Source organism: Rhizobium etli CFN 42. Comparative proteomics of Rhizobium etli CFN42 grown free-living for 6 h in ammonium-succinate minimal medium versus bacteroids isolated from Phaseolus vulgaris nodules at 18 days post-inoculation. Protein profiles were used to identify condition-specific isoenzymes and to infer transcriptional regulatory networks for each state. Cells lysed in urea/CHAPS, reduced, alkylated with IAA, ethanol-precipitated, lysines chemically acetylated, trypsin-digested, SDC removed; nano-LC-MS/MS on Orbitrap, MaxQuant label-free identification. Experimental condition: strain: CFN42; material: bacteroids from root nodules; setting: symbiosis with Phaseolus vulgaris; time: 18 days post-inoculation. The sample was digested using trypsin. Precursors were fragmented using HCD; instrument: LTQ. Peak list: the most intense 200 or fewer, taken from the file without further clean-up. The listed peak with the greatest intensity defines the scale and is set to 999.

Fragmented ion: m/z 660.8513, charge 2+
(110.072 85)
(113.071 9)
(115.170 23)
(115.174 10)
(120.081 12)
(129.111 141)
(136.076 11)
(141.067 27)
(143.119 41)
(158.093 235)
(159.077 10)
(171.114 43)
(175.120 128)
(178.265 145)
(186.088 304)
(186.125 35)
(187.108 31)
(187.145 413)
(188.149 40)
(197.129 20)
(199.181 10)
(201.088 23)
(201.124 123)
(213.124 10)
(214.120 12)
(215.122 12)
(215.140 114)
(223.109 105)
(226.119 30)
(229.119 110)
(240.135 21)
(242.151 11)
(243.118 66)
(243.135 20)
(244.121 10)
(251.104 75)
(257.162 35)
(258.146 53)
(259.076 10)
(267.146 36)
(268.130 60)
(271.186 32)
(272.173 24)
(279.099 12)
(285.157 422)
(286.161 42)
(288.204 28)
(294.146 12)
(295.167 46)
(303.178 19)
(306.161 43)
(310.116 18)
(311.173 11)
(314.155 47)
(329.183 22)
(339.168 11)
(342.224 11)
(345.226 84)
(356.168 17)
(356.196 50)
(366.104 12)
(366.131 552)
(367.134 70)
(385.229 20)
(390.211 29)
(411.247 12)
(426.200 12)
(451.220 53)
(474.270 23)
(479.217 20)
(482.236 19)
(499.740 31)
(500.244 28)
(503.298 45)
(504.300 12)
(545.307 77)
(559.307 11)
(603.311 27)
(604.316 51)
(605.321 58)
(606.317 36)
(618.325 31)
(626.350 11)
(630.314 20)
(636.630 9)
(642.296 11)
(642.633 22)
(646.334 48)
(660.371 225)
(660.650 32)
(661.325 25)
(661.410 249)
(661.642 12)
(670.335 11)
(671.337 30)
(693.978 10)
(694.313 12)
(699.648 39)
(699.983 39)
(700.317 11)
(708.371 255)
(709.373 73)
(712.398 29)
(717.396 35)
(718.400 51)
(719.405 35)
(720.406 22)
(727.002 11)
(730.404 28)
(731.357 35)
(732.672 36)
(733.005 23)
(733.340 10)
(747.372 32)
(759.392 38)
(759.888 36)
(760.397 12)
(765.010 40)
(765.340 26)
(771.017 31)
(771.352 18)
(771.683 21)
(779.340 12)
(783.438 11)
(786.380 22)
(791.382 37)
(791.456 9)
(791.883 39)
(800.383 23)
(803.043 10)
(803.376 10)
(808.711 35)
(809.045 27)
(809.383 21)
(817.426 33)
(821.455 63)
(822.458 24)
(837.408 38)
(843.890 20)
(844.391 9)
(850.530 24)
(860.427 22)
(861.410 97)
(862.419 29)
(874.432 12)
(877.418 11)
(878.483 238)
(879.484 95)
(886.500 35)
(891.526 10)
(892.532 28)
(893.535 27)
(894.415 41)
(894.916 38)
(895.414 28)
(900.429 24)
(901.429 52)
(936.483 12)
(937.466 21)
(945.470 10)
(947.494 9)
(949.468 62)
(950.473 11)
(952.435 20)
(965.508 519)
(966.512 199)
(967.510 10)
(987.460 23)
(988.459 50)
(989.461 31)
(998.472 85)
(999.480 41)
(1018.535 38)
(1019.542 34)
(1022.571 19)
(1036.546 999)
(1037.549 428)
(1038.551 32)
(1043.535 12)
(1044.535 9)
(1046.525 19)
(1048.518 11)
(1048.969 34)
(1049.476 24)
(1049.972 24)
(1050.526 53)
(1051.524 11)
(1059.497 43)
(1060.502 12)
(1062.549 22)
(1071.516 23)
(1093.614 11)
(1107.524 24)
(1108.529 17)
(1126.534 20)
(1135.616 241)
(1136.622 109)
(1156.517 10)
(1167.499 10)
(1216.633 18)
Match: NAVASGIYAEGIR
Reliability: 99%
Molecular formula: C57H93N17O19
Matched intensity: 46%
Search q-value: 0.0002
Protein: UDP-N-acetylmuramoylalanine--D-glutamate ligase (murD, Q2K6B9)
Protein positions: 248-260
Taxon: Rhizobium etli
Neutral mass: 1319.688 Da
Stretches of unproven order: N1-A2
Ion assignments:
136.08 → immonium Y
141.07 → int(AS-H2O)
143.12 → int(AV-CO)
158.09 → a_2
159.08 → int(AS)
171.11 → int(AV)
175.12 → y_1
186.09 → b_2
201.09 → int(AE)
240.14 → int(VAS-H2O)
242.15 → int(AVA)
257.16 → a_3
258.15 → int(VAS)
267.15 → b_3-H2O
268.13 → b_3-NH3
285.16 → b_3
286.16 → b_3 13C
288.20 → y_2
329.18 → int(AVAS)
339.17 → b_4-NH3
345.23 → y_3
356.20 → b_4
426.20 → b_5-NH3
474.27 → y_4
482.24 → b_6-H2O
545.31 → y_5
559.31 → y_11-H2O++
708.37 → y_6
709.37 → y_6 13C
821.46 → y_7
822.46 → y_7 13C
878.48 → y_8
879.48 → y_8 13C
947.49 → y_9-H2O
965.51 → y_9
966.51 → y_9 13C
967.51 → y_9 13C2
1018.54 → y_10-H2O
1019.54 → y_10-H2O 13C
1036.55 → y_10
1037.55 → y_10 13C
1038.55 → y_10 13C2
1135.62 → y_11
1136.62 → y_11 13C